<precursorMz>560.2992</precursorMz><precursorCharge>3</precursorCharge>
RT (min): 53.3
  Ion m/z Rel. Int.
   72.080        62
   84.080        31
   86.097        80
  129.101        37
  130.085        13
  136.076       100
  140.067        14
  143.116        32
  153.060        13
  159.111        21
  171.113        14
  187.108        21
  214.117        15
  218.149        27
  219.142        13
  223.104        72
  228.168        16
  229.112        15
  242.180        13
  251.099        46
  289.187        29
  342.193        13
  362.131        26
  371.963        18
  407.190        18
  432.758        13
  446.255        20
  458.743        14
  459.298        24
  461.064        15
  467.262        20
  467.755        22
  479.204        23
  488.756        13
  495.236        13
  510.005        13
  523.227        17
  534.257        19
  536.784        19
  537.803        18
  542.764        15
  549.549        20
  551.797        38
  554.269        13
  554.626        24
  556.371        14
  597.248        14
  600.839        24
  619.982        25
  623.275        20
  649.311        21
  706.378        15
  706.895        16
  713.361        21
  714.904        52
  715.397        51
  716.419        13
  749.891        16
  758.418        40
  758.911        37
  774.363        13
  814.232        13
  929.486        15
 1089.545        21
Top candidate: YSEVKPALSNMVAAAK - very strong
Mods: none; Formula: C74H123N19O23S; Calculated monoisotopic mass: 1677.8760 Da; Precursor mass error: -0.1 ppm; Share of listed intensity explained: 53%; Bonds covered: 8 of 15; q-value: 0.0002; Neutral mass: 1677.876 Da; Residues whose order the peaks leave open: E3-V4, P6-N10, V12-A13, A15-K16
Peak identities: 72.080 imm(V), 84.080 imm(K-NH3), 86.097 imm(L/I), 129.101 y1-H2O, 130.085 y1-NH3, 136.076 imm(Y), 143.116 int VA-CO, 171.113 int VA, 214.117 int AAA, 218.149 y2, 223.104 a2, 228.168 int VK, 251.099 b2, 289.187 y3, 362.131 b3-H2O, 459.298 y5, 536.784 y11^2, 554.626 precursor-NH3^3, 600.839 y12^2, 706.378 y14-NH3^2, 714.904 y14^2, 749.891 y15-NH3^2, 758.418 y15^2, 1089.545 b10

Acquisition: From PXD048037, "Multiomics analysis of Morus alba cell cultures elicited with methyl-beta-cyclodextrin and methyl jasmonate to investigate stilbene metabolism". Organism(s): Morus alba. Sample details: material: suspension culture cells; extract: total protein, phenol extraction, tryptic digest. The proteins underwent trypsin digestion. Fragmentation: CID; instrument: 6550 iFunnel Q-TOF LC/MS.